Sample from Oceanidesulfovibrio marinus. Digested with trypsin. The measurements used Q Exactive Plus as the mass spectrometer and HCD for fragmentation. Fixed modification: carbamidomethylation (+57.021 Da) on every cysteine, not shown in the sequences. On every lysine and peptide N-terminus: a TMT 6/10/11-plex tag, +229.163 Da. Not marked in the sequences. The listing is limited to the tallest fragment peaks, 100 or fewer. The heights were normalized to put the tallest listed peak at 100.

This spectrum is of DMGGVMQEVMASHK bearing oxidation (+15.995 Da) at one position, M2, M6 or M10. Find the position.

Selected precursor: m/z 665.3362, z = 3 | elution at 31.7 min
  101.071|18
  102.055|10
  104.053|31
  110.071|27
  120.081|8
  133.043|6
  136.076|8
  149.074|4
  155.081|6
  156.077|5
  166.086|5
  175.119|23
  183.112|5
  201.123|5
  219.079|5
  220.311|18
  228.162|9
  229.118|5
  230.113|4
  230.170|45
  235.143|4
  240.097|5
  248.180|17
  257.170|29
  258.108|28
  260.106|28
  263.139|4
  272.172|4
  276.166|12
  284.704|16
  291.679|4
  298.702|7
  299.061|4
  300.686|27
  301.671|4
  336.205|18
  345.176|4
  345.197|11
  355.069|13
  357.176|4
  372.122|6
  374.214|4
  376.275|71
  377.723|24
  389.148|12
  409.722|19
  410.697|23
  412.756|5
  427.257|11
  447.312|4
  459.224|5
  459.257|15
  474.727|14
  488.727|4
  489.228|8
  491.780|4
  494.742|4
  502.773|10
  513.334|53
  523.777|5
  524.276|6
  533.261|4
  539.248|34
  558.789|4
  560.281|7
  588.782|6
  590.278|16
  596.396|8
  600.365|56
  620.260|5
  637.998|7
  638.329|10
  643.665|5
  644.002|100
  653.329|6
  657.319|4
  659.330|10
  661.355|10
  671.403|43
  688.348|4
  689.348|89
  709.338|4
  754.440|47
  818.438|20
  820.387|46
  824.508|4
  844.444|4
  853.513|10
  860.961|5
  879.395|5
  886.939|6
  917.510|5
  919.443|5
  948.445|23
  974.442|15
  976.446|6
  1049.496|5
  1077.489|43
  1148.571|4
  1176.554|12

Position of the modification: M10. Written out: DMGGVMQEVM(+15.99)ASHK. With the modification on M10 there is a fit to b6 at 820.387, b7 at 948.445 and b8 at 1077.489; with it on M6 there is not. M10 accounts for b5 at 689.348, b6 at 820.387 and b8 at 1077.489, which M2 cannot do.

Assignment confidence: 99%
Labelled peaks:
- immonium Q, 101.071
- immonium E, 102.055
- immonium M, 104.053
- immonium H, 110.071
- int. EV-CO, 201.123
- int. M(+15.99)A, 219.079
- int. EV, 229.118
- int. QE-CO, 230.113
- intact tag, 230.170
- int. QE-H2O, 240.097
- y2++, 257.170
- int. QE, 258.108
- int. MQ, 260.106
- y3-H2O++, 291.679
- y3++, 300.686
- y4++, 336.205
- b1, 345.197
- int. QEV, 357.176
- y1, 376.275
- y5-CH4SO++, 377.723
- int. MQE, 389.148
- y5++, 409.722
- y6-CH4SO++, 427.257
- y6++, 459.257
- y7-CH4SO++, 491.780
- y2, 513.334
- y7++, 523.777
- y7++ isotope, 524.276
- b3, 533.261
- b4, 590.278
- y3, 600.365
- parent-CH4SO+++, 644.002
- y9++, 653.329
- parent-H2O+++, 659.330
- a5, 661.355
- y4, 671.403
- b5, 689.348
- y5-CH4SO, 754.440
- y5, 818.438
- b6, 820.387
- y6-CH4SO, 853.513
- y6, 917.510
- b7, 948.445
- a8, 1049.496
- b8, 1077.489
- b9, 1176.554